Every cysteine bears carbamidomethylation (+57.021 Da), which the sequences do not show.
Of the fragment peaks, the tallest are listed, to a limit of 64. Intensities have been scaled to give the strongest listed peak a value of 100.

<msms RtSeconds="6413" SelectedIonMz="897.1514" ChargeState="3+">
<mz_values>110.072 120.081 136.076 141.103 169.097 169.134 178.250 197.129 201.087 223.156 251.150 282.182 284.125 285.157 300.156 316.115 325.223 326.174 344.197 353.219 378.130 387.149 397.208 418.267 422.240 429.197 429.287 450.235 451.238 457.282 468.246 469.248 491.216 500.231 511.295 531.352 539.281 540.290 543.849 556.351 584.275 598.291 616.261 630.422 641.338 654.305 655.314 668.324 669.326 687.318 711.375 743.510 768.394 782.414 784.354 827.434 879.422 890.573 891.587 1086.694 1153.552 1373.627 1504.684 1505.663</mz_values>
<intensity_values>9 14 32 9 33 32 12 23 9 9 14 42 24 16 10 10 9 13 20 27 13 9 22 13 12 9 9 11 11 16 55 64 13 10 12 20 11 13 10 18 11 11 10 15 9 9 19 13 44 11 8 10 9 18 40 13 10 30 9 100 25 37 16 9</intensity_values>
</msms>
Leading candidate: NGLVIHSSTEDYGMVPVFIVLGTLK [high, 90%]
Elemental formula: C123H197N29O36S | Theoretical neutral mass: 2688.4197 Da | Share of listed intensity explained: 34% | Backbone bonds with an ion: 10 of 24 | Observed mass: 2688.432 Da
Ion assignments: 1086.694 y10; 1373.627 b13; 136.076 imm. Y; 890.573 y8; 1153.552 b11; 344.197 internal-PVF; 531.352 y5; 556.351 internal-PVFIV; 285.157 b3; 1504.684 b14; 457.282 internal-PVFI; 630.422 y6; 120.081 imm. F; 418.267 y4; 687.318 b13 2+; 543.849 y10 2+; 743.510 y7; 110.072 imm. H

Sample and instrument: Species: Moorella thermoacetica ATCC 39073. Proteolysis: trypsin. Fragmentation by HCD; spectra measured on Orbitrap Fusion Lumos.